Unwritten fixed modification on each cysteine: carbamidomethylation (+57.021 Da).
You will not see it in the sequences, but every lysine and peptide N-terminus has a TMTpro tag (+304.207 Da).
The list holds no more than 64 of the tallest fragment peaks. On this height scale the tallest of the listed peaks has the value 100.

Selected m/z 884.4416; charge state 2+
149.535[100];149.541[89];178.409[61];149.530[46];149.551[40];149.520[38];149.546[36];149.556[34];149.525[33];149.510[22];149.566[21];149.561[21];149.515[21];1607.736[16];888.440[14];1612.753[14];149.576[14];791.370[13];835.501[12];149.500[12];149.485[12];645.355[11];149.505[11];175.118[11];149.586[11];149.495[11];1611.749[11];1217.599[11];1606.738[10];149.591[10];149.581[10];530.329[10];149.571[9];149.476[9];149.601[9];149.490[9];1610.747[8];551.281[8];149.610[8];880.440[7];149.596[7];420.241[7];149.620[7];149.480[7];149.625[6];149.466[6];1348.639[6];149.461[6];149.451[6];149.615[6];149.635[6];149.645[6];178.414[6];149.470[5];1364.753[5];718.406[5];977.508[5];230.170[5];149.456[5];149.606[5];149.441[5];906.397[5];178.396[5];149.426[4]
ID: MDTIDQDDELIR
Confidence: probable
Modified residues: only the fixed ones | Chemical formula: C67[13C]7H123N17[15N]2O28S | Precursor mass error: +0.3 ppm | Protein's organism: Homo sapiens | Stretches of unproven order: M1-D2, T3-D5, Q6-D7, E9-I11
Explained peaks:
149.535[100] = ?;149.541[89] = ?;178.409[61] = ?;149.530[46] = ?;149.551[40] = ?;149.520[38] = ?;149.546[36] = ?;149.556[34] = ?;149.525[33] = ?;149.510[22] = ?;149.566[21] = ?;149.561[21] = ?;149.515[21] = ?;1607.736[16] = ?;888.440[14] = y7;1612.753[14] = ?;149.576[14] = ?;791.370[13] = ?;835.501[12] = ?;149.500[12] = ?;149.485[12] = ?;645.355[11] = y5;149.505[11] = ?;175.118[11] = y1;149.586[11] = ?;149.495[11] = ?;1611.749[11] = ?;1217.599[11] = y10;1606.738[10] = ?;149.591[10] = ?;149.581[10] = ?;530.329[10] = y4;149.571[9] = ?;149.476[9] = ?;149.601[9] = ?;149.490[9] = ?;1610.747[8] = ?;551.281[8] = b2;149.610[8] = ?;880.440[7] = b5;149.596[7] = ?;420.241[7] = ?;149.620[7] = ?;149.480[7] = ?;149.625[6] = ?;149.466[6] = ?;1348.639[6] = ?;149.461[6] = ?;149.451[6] = ?;149.615[6] = ?;149.635[6] = ?;149.645[6] = ?;178.414[6] = ?;149.470[5] = ?;1364.753[5] = ?;718.406[5] = ?;977.508[5] = ?;230.170[5] = ?;149.456[5] = ?;149.606[5] = ?;149.441[5] = ?;906.397[5] = ?;178.396[5] = ?;149.426[4] = ?

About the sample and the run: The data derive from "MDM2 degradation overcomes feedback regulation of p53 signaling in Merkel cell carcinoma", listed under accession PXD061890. In terms of species, the sample is from Homo sapiens. The protease used was trypsin. Peptides were fragmented with HCD and the spectra were recorded on Orbitrap Fusion Lumos.